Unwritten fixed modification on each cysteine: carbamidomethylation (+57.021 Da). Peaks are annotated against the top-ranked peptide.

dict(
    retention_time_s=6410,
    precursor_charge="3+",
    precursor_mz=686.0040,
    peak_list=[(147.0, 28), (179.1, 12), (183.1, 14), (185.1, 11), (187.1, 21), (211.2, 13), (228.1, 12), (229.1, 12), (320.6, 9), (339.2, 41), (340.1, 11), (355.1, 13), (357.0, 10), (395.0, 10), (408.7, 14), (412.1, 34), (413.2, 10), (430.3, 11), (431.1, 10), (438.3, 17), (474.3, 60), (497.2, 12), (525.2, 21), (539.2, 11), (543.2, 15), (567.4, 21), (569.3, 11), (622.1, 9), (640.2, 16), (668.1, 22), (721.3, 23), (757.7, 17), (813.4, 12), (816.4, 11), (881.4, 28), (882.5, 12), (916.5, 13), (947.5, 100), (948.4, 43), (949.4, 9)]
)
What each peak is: 721.3 -> y5, 947.5 -> y7, 474.3 -> y7++, 757.7 -> y12++, 187.1 -> b2, 430.3 -> b5, 543.2 -> b6, 640.2 -> b7, 881.4 -> b9, 355.1 -> b4-H2O, 412.1 -> b5-H2O, 525.2 -> b6-H2O, 413.2 -> b5-H2O iso1, 882.5 -> b9 iso1, 948.4 -> y7 iso1
Best candidate: EGEGGLPLQVEPEW[Trp->Kynurenin]RNEL
Estimated confidence: less likely, 35%
Also possible: none in contention
Precursor neutral mass: 2054.990 Da

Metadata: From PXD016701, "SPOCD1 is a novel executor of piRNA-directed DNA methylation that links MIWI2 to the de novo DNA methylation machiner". The sample under study is from Mus musculus. The sample: material: foetal testis; time: embryonic day 16.5; genotype: wild type; treatment: benzonase; extract: anti-HA immunoprecipitation. Digested with trypsin. Fragmentation was carried out by HCD, with Orbitrap Fusion Lumos as the instrument. Expect fragment mass errors of up to 0.5 m/z.